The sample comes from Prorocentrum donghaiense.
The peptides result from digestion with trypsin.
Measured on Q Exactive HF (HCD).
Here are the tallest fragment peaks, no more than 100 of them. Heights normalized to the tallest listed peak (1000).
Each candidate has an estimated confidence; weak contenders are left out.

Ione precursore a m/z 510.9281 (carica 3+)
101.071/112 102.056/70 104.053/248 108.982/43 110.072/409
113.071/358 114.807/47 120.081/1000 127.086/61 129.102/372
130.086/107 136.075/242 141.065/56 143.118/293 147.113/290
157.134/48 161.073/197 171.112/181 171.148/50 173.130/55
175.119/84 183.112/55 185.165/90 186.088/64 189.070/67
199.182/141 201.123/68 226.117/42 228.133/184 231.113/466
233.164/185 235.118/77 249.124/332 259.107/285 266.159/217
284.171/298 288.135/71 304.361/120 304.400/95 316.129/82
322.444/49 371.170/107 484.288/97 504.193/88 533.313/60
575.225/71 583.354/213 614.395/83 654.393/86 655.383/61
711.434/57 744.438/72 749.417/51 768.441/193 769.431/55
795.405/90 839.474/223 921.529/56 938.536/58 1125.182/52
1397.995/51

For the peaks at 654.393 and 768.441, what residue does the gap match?
The gap is 114.048, which matches asparagine (N), residue mass 114.043.

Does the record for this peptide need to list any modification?
The answer is no.

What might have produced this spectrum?
EFGMGAVANAVSLHK [99%]

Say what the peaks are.
147.113: y_1
284.171: y_2
484.288: y_4
583.354: y_5
654.393: y_6
768.441: y_7
839.474: y_8
938.536: y_9
129.102: y_1-18
130.086: y_1-17
266.159: y_2-18
259.107: b_2-18
316.129: b_3-18
504.193: b_5-18
575.225: b_6-18
102.056: a_1
249.124: a_2
143.118: AV-28 internal
161.073: GM-28 internal
171.112: AV internal
173.130: SL-28 internal
183.112: SL-18 internal
186.088: AN internal
189.070: GM internal
201.123: SL internal
228.133: GAV internal
104.053: M immonium
110.072: H immonium
120.081: F immonium

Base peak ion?
At m/z 120.081: F immonium, corresponding to the immonium ion of phenylalanine.